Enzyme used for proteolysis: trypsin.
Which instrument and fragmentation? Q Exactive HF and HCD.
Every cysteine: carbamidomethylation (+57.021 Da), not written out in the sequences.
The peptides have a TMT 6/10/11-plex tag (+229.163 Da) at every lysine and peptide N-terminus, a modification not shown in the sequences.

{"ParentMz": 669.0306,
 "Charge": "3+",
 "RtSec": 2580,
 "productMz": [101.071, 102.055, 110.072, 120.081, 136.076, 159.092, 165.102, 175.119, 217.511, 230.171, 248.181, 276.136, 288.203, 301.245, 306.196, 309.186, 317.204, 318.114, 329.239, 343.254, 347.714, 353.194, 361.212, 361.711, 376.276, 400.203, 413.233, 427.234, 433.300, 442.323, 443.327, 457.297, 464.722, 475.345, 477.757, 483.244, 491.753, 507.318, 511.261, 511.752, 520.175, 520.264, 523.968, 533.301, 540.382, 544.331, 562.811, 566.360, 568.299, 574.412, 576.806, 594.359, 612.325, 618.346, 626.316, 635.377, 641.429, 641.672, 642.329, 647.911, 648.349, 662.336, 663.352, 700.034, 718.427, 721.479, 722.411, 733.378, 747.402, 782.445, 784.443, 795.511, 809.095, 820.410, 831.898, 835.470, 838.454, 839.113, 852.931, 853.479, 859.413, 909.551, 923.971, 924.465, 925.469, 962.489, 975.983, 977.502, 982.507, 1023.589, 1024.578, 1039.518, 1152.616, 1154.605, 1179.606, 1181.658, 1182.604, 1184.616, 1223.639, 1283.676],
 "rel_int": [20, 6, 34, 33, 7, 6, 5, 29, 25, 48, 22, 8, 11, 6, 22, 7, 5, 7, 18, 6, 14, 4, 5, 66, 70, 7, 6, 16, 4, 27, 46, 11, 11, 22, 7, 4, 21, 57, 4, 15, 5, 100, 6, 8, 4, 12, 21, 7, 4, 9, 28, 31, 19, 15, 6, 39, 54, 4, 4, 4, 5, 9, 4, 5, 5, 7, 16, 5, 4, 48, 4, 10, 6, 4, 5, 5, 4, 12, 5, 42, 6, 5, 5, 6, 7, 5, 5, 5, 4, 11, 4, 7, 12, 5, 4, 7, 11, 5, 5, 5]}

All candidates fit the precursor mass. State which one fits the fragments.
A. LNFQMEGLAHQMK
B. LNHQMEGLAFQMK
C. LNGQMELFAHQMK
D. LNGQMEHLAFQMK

Choose B, LNHQMEGLAFQMK. Totals of matched b and y ions: 5 for A, 21 for B, 5 for C and 13 for D.

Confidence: secure
Peak annotations: Q immonium 101.071, E immonium 102.055, H immonium 110.072, F immonium 120.081, cleaved tag 230.171, int. FQ 276.136, int. MEG 318.114, b1 343.254, b4-NH3++ 353.194, b4++ 361.711, y1 376.276, b5++ 427.234, b2 457.297, b6-NH3++ 483.244, b6++ 491.753, y2 507.318, b7-H2O++ 511.261, b7-NH3++ 511.752, b7++ 520.264, a3 566.360, b8-NH3++ 568.299, b8++ 576.806, b3 594.359, b9++ 612.325, y3-NH3 618.346, y3 635.377, p-NH3+++ 663.352, b4 722.411, y4 782.445, y5 853.479, b6 982.507, y7 1023.589, b7 1039.518, b8 1152.616, b9 1223.639, y9 1283.676